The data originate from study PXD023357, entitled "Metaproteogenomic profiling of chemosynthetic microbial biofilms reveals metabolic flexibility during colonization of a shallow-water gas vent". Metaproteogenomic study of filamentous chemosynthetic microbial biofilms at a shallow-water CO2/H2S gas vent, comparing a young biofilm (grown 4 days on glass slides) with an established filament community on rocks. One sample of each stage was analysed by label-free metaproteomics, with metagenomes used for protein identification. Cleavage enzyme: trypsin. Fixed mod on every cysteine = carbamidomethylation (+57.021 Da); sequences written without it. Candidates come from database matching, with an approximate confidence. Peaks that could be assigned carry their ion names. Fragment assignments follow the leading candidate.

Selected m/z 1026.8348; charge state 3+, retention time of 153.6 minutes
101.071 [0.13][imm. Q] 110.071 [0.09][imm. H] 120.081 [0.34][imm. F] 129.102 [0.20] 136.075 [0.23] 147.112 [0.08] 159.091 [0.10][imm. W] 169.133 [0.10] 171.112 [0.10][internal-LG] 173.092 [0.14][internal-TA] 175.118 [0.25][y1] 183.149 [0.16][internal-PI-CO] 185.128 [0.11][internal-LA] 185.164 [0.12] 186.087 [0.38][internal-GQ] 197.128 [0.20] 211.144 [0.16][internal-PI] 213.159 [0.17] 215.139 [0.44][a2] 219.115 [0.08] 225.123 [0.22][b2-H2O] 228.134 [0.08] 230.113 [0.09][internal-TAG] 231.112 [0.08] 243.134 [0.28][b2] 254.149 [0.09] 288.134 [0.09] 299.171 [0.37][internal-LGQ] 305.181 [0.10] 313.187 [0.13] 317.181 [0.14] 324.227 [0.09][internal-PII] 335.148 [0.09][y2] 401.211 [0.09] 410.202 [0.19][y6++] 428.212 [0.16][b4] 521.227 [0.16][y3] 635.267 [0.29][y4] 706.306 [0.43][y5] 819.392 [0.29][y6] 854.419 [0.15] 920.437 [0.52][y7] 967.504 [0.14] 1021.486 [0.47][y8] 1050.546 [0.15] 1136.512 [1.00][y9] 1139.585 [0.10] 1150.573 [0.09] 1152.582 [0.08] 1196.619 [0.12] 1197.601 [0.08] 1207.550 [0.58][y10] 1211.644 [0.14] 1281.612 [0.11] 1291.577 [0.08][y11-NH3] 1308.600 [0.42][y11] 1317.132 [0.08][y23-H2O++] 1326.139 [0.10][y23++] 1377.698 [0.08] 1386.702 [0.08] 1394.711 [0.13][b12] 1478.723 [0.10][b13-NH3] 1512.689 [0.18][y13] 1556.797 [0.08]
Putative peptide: ELGQPIIMHDFLTAGFTAN(deam)TTLANWCR, probability 99%
Chemical formula: C137H208N36O41S2; Backbone bonds with an ion: 15 of 26; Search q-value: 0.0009; Precursor neutral mass: 3077.483 Da